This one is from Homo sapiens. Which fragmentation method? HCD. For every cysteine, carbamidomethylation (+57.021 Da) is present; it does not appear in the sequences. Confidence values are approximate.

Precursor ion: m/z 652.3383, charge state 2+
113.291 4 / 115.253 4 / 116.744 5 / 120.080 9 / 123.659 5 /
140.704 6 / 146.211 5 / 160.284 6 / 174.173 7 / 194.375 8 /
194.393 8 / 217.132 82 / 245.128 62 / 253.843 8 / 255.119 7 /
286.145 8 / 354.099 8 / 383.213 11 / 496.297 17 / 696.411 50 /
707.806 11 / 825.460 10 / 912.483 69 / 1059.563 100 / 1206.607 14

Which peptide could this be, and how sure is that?
PFFSESILAHR
Match confidence: high, 99%

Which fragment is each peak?
1059.563 [y9] | 217.132 [a2] | 912.483 [y8] | 245.128 [b2] | 696.411 [y6] | 496.297 [y4] | 1206.607 [y10] | 383.213 [y3] | 825.460 [y7] | 120.080 [imm. F]

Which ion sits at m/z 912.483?
The peak at m/z 912.483 comes from y8, that is, the last 8 residues (SESILAHR), charge 1+.